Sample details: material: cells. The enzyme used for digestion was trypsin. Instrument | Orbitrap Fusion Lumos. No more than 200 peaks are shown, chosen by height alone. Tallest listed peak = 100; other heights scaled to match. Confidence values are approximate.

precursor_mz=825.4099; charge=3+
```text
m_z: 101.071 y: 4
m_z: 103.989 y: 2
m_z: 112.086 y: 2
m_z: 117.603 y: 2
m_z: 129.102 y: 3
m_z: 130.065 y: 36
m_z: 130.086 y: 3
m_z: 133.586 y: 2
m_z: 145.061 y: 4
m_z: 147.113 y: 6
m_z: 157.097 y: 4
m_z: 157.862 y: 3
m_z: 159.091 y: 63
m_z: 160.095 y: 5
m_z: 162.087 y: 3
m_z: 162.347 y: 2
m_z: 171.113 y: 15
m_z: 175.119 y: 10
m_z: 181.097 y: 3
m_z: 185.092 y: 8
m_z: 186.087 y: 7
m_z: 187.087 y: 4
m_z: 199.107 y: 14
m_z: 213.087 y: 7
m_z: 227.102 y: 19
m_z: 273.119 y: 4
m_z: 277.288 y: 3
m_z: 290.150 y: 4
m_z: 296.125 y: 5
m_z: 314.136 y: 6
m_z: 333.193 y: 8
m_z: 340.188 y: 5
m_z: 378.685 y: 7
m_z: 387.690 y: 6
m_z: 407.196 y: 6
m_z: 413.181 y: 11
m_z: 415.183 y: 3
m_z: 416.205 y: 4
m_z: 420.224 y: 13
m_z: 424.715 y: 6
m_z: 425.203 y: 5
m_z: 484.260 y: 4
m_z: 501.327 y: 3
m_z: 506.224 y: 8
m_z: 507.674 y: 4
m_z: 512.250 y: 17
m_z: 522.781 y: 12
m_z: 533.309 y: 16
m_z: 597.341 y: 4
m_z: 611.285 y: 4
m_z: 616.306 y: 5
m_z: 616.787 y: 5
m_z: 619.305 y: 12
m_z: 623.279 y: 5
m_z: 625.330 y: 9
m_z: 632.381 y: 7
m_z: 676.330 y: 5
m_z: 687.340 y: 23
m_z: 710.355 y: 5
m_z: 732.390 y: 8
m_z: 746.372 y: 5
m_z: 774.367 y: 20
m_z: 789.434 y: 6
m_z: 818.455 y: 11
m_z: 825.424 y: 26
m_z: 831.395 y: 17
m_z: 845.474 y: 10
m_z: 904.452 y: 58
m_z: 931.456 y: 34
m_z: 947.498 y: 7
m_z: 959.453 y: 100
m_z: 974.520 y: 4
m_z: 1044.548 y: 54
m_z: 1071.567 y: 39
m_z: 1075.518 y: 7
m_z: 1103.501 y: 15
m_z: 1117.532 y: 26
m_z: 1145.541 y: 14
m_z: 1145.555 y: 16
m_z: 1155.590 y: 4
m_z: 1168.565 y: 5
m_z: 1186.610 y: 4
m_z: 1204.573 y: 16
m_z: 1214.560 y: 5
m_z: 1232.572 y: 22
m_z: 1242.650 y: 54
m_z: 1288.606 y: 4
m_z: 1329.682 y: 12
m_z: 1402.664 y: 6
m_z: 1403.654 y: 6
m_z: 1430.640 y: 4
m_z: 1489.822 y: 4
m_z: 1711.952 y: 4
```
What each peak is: y1 +K 147.113 | y2 +W 333.193 | y3 +S 420.224 | y4 +L 533.309 | y5 +V 632.381 | y6 +W 818.455 | y7 +E 947.498 | y8 +P 1044.548 | y8++ 522.781 | y10 +PT 1242.650 | y11 +S 1329.682 | b6 616.306 | b7 +A 687.340 | b8 +S 774.367 | b8++ 387.690 | b9 +G 831.395 | b9++ 416.205 | b10 +Q 959.453 | b11 +W 1145.541 | b12 +S 1232.572 | b12++ 616.787 | y1-H2O 129.102 | y1-NH3 130.086 | b5-NH3 512.250 | b8-H2O++ 378.685 | b9-H2O++ 407.196 | b12-H2O 1214.560 | a10 931.456 | a11 1117.532 | a12 1204.573 | int(SG) 145.061 | int(PS-CO) 157.097 | int(PT-CO) 171.113 | int(PT-H2O) 181.097 | int(PS) 185.092 | int(GQ) 186.087 | int(PT) 199.107 | int(PE) 227.102 | int(SGQ) 273.119 | int(PEW) 413.181 | int(PTPE) 425.203 | int(PTPEW) 611.285 | int(PEWVL) 625.330 | int(PTPEWV) 710.355 | imm. Q 101.071 | imm. R-NH3 112.086 | imm. W 159.091 | imm. W isotope 160.095
Suggested sequence: RPSTSSASGQWSPTPEWVLSWK
P(correct): 99%
Close rivals: none in contention
PTMs: none; Calculated monoisotopic mass: 2473.2026 Da; Matched intensity: 65%; Bond coverage: 15 of 21; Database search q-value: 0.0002; Observed mass: 2473.208 Da; Order taken from the database: R1-S6, P13-T14